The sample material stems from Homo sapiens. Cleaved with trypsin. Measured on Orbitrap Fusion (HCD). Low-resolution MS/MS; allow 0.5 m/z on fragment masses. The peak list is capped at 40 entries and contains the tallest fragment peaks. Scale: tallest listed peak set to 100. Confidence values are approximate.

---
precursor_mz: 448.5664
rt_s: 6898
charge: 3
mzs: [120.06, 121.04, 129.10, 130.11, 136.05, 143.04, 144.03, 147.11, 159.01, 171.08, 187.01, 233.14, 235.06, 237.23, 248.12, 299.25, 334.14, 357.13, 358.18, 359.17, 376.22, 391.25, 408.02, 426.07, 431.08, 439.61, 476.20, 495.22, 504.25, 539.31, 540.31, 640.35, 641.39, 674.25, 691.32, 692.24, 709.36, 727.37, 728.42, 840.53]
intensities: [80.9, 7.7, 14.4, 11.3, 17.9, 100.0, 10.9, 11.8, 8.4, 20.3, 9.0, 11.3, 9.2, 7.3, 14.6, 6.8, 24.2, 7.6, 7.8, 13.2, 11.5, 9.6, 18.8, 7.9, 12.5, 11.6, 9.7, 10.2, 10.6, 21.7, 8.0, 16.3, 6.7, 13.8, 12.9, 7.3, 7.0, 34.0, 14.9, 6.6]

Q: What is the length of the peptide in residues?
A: Peptide length = 12 residues.

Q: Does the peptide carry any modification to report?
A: Nope.

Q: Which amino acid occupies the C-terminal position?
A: Lysine [K].

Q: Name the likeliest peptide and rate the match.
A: GIADFLSTYQTK (high)

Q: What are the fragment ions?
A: 143.04 -> a2 | 120.06 -> imm F | 727.37 -> y6 | 539.31 -> y4 | 171.08 -> b2 | 136.05 -> imm Y | 640.35 -> y5 | 728.42 -> y6 iso1 | 248.12 -> y2 | 129.10 -> y1-H2O | 359.17 -> y3-NH3 | 147.11 -> y1 | 376.22 -> y3 | 504.25 -> b5 | 540.31 -> y4 iso1 | 358.18 -> y3-H2O | 357.13 -> b4 | 709.36 -> y6-H2O | 641.39 -> y5 iso1 | 840.53 -> y7

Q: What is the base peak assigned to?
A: m/z 143.04 is a2: the first 2 residues (GI), charge 1+, minus CO.

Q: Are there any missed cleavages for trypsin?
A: None.

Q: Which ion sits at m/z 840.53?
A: It is y7 at m/z 840.53: the last 7 residues (LSTYQTK), charge 1+.

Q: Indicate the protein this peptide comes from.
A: Fibrinogen gamma chain (FGG, P02679), residues 50 to 61.